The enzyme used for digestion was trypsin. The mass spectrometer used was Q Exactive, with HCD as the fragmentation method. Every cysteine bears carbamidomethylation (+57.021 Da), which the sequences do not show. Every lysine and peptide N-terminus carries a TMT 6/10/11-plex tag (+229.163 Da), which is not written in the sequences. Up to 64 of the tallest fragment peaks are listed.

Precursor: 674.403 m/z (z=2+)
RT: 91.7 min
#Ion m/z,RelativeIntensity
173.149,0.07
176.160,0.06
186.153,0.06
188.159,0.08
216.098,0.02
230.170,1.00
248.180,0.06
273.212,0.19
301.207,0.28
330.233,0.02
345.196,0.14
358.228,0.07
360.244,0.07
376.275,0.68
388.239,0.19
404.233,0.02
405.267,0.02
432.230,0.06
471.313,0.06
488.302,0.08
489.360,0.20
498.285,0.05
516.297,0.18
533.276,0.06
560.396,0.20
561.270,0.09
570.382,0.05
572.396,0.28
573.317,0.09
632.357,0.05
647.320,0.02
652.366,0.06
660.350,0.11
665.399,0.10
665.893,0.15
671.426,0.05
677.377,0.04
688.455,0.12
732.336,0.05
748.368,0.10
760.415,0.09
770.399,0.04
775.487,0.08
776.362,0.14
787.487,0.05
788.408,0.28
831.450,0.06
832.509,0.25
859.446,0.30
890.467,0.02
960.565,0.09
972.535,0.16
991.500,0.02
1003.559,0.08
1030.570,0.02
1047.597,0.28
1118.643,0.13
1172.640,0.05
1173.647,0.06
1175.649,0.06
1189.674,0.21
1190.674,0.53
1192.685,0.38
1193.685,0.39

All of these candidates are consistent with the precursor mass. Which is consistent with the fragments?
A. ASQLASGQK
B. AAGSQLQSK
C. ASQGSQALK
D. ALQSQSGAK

Select C (ASQGSQALK).

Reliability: 99%
Assignments:
| m/z | ion |
|---|---|
| 230.170 | cleaved tag |
| 376.275 | y1 |
| 859.446 | b7 |
| 301.207 | b1 |
| 1047.597 | y8 |
| 788.408 | b6 |
| 832.509 | y6 |
| 489.360 | y2 |
| 560.396 | y3 |
| 273.212 | a1 |
| 388.239 | b2 |
| 516.297 | b3 |
| 972.535 | b8 |
| 665.893 | precursor-NH3 2+ |
| 688.455 | y4 |
| 660.350 | b5 |
| 665.399 | precursor-H2O 2+ |
| 573.317 | b4 |
| 760.415 | a6 |
| 960.565 | y7 |
| 488.302 | a3 |
| 775.487 | y5 |
| 360.244 | a2 |
| 831.450 | a7 |
| 632.357 | a5 |
| 498.285 | b3-H2O |
| 671.426 | y4-NH3 |
| 770.399 | b6-H2O |
| 216.098 | int SQ |
| 1030.570 | y8-NH3 |